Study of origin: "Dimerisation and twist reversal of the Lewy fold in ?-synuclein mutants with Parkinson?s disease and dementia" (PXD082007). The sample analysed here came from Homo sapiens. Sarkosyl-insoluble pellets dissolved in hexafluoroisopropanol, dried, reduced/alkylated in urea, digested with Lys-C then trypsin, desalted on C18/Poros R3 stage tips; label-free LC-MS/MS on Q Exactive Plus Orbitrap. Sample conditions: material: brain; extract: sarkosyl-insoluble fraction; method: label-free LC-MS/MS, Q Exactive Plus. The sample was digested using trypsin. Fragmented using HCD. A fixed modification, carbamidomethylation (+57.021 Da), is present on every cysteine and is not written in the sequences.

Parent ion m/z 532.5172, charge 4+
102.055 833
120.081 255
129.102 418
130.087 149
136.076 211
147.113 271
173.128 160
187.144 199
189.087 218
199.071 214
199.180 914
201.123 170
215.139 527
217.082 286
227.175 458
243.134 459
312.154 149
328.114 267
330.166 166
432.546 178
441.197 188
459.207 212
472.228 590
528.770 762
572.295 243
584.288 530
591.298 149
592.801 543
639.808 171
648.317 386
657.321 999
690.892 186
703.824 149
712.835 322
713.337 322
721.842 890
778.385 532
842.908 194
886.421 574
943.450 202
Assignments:
102.055: Imm-E
129.102: y1-H2O
130.087: y1-NH3
147.113: y1
189.087: ES-CO internal
199.071: ES-H2O internal
199.180: a2
201.123: y2-NH3
215.139: LE-CO internal
217.082: ES internal
227.175: b2
243.134: LE internal
312.154: LES-H2O internal
330.166: LES internal
459.207: LESE internal
472.228: y8^2+
528.770: y9^2+
572.295: b5
584.288: y10-NH3^2+
591.298: y5
592.801: y10^2+
648.317: y11-H2O^2+
657.321: y11^2+
712.835: y12-H2O^2+
713.337: y12-H2O^2+ M+1
721.842: y12^2+
778.385: y13^2+
842.908: y14^2+
886.421: y15^2+
Suggested sequence: ILESELEEQLSQHRGCAK (almost certain)
Calculated mass: 2126.0426 Da
Share of listed intensity explained: 85%
Cleavages seen: 11 of 17
Protein match: Pericentrin (PCNT, O95613)
Protein positions: 1438-1455